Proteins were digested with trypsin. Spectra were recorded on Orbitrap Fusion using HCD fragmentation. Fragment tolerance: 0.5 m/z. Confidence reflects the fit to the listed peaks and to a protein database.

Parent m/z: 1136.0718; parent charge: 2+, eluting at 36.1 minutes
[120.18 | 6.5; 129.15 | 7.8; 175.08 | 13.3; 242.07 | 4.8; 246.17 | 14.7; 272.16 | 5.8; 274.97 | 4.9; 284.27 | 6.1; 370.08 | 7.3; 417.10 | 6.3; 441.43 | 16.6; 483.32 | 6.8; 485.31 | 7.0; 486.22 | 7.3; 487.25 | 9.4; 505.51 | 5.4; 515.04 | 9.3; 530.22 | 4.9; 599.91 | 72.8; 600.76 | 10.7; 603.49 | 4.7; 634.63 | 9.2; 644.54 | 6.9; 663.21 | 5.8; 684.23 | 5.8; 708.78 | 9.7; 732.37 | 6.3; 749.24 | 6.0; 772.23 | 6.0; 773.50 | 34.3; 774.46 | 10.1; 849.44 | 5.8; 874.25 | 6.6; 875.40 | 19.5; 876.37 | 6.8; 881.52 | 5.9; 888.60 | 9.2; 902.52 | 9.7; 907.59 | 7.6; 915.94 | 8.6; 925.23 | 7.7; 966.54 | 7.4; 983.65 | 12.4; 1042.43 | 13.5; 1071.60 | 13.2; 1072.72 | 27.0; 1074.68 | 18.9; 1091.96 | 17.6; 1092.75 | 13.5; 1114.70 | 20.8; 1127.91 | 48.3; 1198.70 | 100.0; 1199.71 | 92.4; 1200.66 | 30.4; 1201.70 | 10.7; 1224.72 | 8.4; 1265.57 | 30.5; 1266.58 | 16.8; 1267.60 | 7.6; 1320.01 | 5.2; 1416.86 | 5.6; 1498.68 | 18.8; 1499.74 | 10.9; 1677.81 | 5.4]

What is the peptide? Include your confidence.
IQQIEKDRGEWDSLTPEAR
P(correct): 99%
Alternative assignments: -

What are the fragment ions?
175.08 -> y1, 246.17 -> y2, 773.50 -> y7, 888.60 -> y8, 1074.68 -> y9, 1416.86 -> y12, 708.78 -> y12^2, 242.07 -> b2, 370.08 -> b3, 483.32 -> b4, 1498.68 -> b12, 983.65 -> a8, 1127.91 -> parent-NH3^2, 774.46 -> y7 isotope, 1499.74 -> b12 isotope

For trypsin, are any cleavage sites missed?
Total missed: 2 (after K6 and R8).

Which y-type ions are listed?
y1, y2, y7, y8, y9 and y12.

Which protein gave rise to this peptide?
Ubiquitin conjugation factor E4 A (UBE4A, Q14139), residues 811 to 829.

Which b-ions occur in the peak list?
b2, b3, b4 and b12.